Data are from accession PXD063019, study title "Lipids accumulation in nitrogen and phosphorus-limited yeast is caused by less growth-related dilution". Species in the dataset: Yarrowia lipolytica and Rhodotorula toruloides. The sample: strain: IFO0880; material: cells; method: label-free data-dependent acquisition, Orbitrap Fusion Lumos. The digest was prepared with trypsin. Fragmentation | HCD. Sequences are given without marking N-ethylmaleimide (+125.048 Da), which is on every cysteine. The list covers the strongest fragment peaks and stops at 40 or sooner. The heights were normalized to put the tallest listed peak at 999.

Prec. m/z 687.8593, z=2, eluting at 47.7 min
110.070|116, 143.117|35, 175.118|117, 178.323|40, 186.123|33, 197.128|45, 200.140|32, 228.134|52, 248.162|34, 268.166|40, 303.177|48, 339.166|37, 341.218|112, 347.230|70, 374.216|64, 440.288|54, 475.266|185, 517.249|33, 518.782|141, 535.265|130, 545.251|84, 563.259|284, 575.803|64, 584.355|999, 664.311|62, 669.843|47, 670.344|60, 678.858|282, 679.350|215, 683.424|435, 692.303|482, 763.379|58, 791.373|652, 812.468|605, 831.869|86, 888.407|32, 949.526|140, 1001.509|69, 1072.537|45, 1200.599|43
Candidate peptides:
* [Gln->pyro-Glu]-QLNSHEVPLAQR, very strong, 99%
Mods: cyclisation to pyroglutamate on the N-terminus
Elemental formula: C59H95N19O19
Precursor error: -0.8 ppm
Bond coverage: 9 of 11
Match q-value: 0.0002
Matched peaks:
  584.355 y5
  791.373 b7
  812.468 y7
  692.303 b6
  683.424 y6
  563.259 b5
  678.858 prec-H2O 2+
  679.350 prec-NH3 2+
  475.266 y8 2+
  518.782 y9 2+
  949.526 y8
  535.265 a5
  175.118 y1
  110.070 immonium H
  545.251 b5-H2O
  1001.509 b9
  374.216 y3
  575.803 y10 2+
  664.311 a6
  763.379 a7
  228.134 int. LN
  303.177 y2
  1072.537 b10
  197.128 a2
  1200.599 b11
  339.166 b3
  200.140 int. LN-CO